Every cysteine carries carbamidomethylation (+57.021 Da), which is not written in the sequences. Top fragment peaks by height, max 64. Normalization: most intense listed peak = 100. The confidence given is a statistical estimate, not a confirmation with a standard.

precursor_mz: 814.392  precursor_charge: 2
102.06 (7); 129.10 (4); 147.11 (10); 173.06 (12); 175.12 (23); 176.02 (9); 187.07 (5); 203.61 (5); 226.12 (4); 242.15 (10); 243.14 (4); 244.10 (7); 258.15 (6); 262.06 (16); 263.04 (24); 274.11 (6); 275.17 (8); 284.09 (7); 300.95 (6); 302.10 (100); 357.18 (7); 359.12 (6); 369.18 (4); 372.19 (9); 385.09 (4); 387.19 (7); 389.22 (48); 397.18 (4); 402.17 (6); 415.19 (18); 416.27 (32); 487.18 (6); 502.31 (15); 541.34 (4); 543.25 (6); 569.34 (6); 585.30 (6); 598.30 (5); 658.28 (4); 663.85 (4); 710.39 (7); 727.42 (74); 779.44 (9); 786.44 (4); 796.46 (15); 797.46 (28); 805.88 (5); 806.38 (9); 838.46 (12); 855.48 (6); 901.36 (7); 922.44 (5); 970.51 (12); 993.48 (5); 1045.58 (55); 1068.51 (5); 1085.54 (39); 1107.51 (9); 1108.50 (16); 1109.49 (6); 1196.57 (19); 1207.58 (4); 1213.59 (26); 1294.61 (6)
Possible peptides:
#1 DGEIQDDQPQINQK	confident
Calculated monoisotopic mass: 1626.7485 Da
Matched intensity: 64%
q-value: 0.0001
Protein's organism: Carnobacterium maltaromaticum
Neutral mass: 1626.769 Da
Order not fixed by the main ion series: D1-G2, P9-Q10
Annotation: 102.06 immonium E, 129.10 y1-H2O, 147.11 y1, 173.06 b2, 187.07 int. GE, 226.12 int. QP, 242.15 int. IQ, 243.14 int. EI, 244.10 int. QD, 258.15 y2-NH3, 274.11 a3, 275.17 y2, 284.09 b3-H2O, 302.10 b3, 357.18 int. IQD, 359.12 int. QDD, 372.19 y3-NH3, 387.19 a4, 389.22 y3, 397.18 b4-H2O, 415.19 b4, 487.18 int. QDDQ, 502.31 y4, 543.25 b5, 598.30 y10-H2O^2, 658.28 b6, 663.85 y11^2, 710.39 y6-NH3, 727.42 y6, 805.88 precursor-NH3^2, 806.38 precursor-NH3^2+i, 838.46 y7-NH3, 855.48 y7, 901.36 b8, 970.51 y8, 1068.51 y9-NH3, 1085.54 y9, 1196.57 y10-NH3, 1213.59 y10

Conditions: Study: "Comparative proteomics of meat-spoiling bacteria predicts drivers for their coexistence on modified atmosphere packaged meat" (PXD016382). The sample: material: bacterial cells; medium: meat simulation medium; time: exponential growth phase. The digesting enzyme was trypsin. The fragmentation method was HCD, and the measurements were made on Q Exactive HF-X.